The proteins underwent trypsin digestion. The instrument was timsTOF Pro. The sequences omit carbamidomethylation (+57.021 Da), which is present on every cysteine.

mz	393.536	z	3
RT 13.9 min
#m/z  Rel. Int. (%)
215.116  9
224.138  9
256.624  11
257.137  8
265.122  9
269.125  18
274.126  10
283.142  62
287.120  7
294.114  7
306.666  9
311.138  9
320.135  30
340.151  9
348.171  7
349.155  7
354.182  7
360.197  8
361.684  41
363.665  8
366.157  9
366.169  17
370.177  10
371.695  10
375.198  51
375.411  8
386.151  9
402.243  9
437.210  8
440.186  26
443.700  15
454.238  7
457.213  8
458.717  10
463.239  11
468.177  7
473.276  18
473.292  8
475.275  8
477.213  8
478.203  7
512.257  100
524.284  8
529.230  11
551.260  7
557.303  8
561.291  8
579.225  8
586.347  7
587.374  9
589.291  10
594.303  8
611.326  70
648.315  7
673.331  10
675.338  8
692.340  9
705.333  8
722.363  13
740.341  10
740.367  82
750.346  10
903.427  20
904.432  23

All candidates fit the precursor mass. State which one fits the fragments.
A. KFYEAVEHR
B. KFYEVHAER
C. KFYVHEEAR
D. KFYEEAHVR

Pick B, KFYEVHAER. b and y ions matched to peaks: 3 for A, 5 for B, 3 for C and 3 for D.

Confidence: near certain, 98%
Fragment assignments:
283.142,int FY-CO
311.138,int FY
361.684,y6-H2O++
375.198,y3
512.257,y4
594.303,y5-NH3
611.326,y5
722.363,y6-H2O
740.367,y6
903.427,y7
904.432,y7 isotope